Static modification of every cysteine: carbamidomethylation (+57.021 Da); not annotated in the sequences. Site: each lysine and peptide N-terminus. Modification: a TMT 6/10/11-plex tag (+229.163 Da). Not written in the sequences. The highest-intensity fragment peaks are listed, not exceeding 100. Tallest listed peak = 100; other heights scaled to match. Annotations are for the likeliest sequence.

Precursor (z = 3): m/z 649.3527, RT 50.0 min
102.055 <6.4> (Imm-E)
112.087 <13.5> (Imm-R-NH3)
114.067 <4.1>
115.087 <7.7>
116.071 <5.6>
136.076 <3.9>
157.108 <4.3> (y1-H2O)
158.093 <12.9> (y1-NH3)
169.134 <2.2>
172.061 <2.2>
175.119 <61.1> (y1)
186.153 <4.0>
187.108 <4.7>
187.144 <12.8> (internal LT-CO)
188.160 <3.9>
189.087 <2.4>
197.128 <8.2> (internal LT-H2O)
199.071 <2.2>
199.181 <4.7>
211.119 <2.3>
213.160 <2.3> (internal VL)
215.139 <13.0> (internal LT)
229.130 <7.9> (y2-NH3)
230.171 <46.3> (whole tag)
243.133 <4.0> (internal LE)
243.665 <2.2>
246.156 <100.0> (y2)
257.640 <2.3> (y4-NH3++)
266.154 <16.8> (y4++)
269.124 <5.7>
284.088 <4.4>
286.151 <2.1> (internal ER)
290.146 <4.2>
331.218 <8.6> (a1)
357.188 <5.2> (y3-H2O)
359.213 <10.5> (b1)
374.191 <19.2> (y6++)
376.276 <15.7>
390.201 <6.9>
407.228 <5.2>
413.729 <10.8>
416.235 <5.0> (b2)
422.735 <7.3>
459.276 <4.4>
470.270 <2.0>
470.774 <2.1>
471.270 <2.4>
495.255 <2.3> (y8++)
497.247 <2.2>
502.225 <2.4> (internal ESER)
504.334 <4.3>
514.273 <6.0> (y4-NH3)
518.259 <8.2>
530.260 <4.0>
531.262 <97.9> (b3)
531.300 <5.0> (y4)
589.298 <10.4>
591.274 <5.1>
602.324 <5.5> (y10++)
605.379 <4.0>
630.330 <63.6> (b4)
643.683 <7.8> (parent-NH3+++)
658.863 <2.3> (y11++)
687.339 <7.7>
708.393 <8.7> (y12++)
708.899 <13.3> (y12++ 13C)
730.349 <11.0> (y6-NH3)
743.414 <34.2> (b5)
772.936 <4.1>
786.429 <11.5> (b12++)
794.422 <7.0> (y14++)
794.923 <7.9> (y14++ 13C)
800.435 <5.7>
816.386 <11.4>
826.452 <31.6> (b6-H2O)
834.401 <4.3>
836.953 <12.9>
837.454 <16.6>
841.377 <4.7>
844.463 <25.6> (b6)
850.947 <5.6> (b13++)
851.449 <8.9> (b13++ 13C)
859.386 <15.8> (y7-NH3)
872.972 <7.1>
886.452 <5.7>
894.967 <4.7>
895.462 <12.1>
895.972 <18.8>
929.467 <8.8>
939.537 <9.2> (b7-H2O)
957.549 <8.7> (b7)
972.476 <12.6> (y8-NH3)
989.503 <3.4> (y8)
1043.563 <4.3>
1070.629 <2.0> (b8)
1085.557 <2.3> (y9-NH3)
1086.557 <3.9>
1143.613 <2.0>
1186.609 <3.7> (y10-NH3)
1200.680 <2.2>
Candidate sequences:
  EGDVLTLLESEREAR (99%)
PTMs: only the fixed ones
Formula: C79[13C]4H141N22[15N]O30
Calculated mass: 1945.0319 Da
Mass error: +2.2 ppm
Backbone bonds with an ion: 13 of 14
Neutral mass: 1945.036 Da

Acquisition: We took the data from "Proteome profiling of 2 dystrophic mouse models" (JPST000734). Source organism: Mus musculus. Sample conditions: strain: C57BL/6 background; material: tibialis anterior muscle; health: mixed: healthy and Duchenne muscular dystrophy models; time: 16 weeks of age; multiplexed genotypes: wild type, mdx, mdx52 (3 mice each); fraction: IEF fraction 29. The peptides result from digestion with trypsin. Run on Q Exactive, fragmented with HCD.